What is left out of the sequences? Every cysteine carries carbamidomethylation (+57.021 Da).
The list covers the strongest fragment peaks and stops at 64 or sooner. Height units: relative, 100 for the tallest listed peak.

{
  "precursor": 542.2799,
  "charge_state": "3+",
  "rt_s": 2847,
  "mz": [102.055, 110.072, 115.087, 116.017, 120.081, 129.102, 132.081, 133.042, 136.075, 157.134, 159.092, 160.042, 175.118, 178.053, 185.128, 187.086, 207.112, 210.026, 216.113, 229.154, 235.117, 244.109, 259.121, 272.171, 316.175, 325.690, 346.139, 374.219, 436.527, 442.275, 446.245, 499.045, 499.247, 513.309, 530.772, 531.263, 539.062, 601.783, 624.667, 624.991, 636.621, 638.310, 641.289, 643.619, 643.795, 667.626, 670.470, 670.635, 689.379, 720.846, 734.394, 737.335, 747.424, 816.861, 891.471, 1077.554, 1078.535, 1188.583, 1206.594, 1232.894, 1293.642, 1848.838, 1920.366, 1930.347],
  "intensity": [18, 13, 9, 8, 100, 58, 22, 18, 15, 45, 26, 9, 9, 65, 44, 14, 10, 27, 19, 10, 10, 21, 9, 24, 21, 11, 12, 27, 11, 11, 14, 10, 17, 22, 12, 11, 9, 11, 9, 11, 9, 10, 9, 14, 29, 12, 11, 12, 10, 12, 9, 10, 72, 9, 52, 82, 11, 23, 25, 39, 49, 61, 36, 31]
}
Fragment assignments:
175.12  y1+ +R
272.17  y2+ +P
442.28  y4+ +AV
513.31  y5+ +A
325.69  y6++ +H
747.42  y7+ +P
374.22  y7++
891.47  y9+ +GS
446.25  y9++
1077.55  y10+ +W
1206.59  y11+ +E
1293.64  y12+ +S
720.85  y13++ +F
185.13  b2+ +LA
530.77  y10-NH3++
1188.58  y11-H2O+
638.31  y12-H2O++
157.13  a2+
216.11  int(WG-CO)
235.12  int(PH)
244.11  int(WG)
102.06  imm(E)
110.07  imm(H)
120.08  imm(F)
159.09  imm(W)
Possible identities: {"LAFSEWGSPHAAVPR": "high"}
Theoretical neutral mass: 1623.8158 Da
Mass error: +1.3 ppm
Cleavages seen: 11 of 14
Protein match: Pancreatic polypeptide prohormone (PPY, P01298)
Organism: Homo sapiens
Measured neutral mass: 1623.818 Da

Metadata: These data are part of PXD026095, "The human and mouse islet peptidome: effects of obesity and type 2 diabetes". Organisms in this study: Homo sapiens and Mus musculus. Peptides analyzed as is, no protease digest. Measured on Q Exactive.